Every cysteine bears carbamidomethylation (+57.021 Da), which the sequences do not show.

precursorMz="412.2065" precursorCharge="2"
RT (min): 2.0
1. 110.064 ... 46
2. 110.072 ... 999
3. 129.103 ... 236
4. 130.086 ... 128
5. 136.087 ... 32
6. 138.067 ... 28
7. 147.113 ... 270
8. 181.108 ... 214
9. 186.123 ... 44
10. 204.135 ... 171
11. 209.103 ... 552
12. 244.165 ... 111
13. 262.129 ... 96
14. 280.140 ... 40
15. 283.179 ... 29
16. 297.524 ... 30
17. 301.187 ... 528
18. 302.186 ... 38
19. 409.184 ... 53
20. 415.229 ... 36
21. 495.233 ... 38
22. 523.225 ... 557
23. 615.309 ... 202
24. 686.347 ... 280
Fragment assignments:
  147.113 y1 +K
  204.135 y2 +G
  301.187 y3 +P
  415.229 y4 +N
  615.309 y6 +AE
  686.347 y7 +A
  209.103 b2 +HA
  280.140 b3 +A
  409.184 b4 +E
  523.225 b5 +N
  129.103 y1-18
  130.086 y1-17
  186.123 y2-18
  283.179 y3-18
  262.129 b3-18
  181.108 a2
  495.233 a5
  110.072 imm H
Potential peptides:
  HAAENPGK	0.99
Modifications: none | Calculated mass: 822.3984 Da | Matched intensity: 94% | Bonds covered: 7 of 7 | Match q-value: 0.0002 | Protein: Heterogeneous nuclear ribonucleoprotein U (HNRNPU, Q00839) | Location: 517-524 | Organism: Homo sapiens | Stretches of unproven order: none

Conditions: Organism of origin: Homo sapiens. The sample: material: cell lysate; extract: anti-vimentin immunoprecipitation. Digestion enzyme: trypsin. The peptide ions were fragmented by HCD; the mass spectrometer was Q Exactive HF.